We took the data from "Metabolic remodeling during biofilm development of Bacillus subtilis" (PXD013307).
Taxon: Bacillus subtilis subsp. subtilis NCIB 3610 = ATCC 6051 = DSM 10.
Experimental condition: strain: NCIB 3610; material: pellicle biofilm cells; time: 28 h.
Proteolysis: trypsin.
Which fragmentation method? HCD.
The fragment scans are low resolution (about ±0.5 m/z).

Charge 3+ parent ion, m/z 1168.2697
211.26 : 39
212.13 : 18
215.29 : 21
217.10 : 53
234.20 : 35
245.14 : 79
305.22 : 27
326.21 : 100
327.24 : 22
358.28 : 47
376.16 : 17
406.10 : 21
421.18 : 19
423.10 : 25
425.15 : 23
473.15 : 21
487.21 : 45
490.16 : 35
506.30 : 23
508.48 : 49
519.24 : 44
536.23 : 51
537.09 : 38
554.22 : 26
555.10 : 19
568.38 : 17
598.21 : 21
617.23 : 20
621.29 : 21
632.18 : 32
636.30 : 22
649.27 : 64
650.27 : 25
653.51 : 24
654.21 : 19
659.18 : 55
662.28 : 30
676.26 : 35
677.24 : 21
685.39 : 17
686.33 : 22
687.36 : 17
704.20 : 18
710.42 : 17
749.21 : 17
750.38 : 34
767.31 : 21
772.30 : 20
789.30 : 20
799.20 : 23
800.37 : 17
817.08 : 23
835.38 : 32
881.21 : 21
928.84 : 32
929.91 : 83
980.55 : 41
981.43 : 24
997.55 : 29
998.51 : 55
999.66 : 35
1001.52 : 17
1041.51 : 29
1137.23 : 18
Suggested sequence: none found
Precursor neutral mass: 3501.787 Da